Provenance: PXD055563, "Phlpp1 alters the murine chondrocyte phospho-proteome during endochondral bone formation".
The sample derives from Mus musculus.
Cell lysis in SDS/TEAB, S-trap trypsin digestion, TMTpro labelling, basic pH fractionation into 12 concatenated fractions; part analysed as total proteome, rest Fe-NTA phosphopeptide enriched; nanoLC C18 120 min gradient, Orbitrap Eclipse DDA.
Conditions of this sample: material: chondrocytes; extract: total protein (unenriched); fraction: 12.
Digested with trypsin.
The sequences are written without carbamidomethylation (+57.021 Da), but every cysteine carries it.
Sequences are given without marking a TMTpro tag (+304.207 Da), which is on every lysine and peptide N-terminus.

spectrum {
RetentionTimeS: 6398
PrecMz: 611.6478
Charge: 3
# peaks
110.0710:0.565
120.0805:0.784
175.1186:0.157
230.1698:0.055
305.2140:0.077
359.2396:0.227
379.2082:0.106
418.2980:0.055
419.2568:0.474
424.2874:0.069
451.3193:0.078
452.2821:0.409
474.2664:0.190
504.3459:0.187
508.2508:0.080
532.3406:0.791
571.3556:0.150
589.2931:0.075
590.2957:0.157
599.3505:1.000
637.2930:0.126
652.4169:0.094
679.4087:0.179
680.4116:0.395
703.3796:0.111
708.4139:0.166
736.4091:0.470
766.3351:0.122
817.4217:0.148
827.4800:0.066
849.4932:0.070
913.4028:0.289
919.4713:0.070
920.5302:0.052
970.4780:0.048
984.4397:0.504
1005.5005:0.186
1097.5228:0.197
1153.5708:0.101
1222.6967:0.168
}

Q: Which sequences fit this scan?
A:
1. FFHLAFEEEFGR | high

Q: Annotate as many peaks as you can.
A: 110.0710 immonium H, 120.0805 immonium F, 175.1186 y1, 305.2140 tag ion, 379.2082 y3, 424.2874 a1, 452.2821 b1, 508.2508 y4, 571.3556 a2, 599.3505 b2, 637.2930 y5, 708.4139 a3, 736.4091 b3, 766.3351 y6, 849.4932 b4, 913.4028 y7, 920.5302 b5, 984.4397 y8, 1097.5228 y9

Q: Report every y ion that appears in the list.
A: y1, y3, y4, y5, y6, y7, y8 and y9.

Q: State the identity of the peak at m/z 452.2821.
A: The ion b1 accounts for m/z 452.2821: the first residue (F), charge 1+.

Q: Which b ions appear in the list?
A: b1, b2, b3, b4 and b5.